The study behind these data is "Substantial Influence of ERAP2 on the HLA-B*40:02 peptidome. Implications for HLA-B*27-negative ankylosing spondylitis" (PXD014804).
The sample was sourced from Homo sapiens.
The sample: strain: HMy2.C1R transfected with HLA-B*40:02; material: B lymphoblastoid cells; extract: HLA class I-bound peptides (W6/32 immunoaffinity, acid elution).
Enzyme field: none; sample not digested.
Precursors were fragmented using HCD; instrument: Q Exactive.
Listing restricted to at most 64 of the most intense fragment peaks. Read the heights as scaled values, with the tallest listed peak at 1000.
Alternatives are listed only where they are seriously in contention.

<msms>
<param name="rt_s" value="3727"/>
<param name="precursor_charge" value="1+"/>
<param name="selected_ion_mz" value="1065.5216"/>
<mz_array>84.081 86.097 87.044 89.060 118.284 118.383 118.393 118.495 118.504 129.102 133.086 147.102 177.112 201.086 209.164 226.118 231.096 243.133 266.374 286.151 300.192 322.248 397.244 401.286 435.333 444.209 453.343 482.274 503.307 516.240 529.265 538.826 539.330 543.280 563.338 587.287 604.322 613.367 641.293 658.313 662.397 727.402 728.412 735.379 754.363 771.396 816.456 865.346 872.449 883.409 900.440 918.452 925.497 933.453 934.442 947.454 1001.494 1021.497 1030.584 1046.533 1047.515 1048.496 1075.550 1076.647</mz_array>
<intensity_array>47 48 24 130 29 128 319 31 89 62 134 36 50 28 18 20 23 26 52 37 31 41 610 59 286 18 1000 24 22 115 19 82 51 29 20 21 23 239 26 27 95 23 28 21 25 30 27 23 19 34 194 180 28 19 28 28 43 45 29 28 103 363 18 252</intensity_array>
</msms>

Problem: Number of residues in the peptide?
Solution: Residues: 9.

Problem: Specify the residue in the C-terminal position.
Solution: Phenylalanine (F).

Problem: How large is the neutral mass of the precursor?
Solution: From (m/z − 1.00728) × 1 we get 1064.514 Da.

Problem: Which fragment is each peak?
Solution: precursor-17 = 1048.496; b8 = 900.440; b4 = 516.240; precursor-18 = 1047.515; Imm-L/I = 86.097; b2 = 286.151; b8-17 = 883.409; b7 = 771.396; b6 = 658.313; b6-17 = 641.293; b7-17 = 754.363; a8 = 872.449

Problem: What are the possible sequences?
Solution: RETEAALEF
How sure: confident, 99%

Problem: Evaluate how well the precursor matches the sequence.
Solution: Calc. m/z 1065.5211, error +0.5 ppm.